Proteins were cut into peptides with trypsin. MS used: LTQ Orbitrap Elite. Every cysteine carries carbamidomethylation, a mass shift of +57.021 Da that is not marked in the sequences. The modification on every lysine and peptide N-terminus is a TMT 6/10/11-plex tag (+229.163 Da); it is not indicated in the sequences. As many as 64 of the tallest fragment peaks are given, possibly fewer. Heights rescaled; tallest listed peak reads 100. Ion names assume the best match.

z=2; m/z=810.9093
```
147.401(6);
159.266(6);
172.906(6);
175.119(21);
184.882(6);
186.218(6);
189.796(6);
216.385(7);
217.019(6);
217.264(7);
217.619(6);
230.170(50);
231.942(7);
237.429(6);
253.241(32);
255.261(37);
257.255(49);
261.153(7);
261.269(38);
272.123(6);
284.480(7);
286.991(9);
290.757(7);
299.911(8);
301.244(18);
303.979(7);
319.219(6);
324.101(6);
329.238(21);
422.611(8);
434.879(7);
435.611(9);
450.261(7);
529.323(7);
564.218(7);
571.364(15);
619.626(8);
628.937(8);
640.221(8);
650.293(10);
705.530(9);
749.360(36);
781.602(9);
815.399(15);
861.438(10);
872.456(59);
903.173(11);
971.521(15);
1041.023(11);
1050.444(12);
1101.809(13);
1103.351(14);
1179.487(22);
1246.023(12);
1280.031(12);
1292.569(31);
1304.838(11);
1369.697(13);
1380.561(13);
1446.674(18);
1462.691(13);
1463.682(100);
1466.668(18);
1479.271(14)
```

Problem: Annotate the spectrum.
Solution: b6 (872.456), cleaved tag (230.170), y6 (749.360), y11 (1292.569), y10 (1179.487), b1 (329.238), y1 (175.119), a1 (301.244), b3 (571.364), b7 (971.521), y9 (1050.444), y5 (650.293), GDV internal (272.123)

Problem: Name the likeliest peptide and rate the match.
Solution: VIEEGDVLCSDR, 0.99

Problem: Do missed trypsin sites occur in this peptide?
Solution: No missed sites.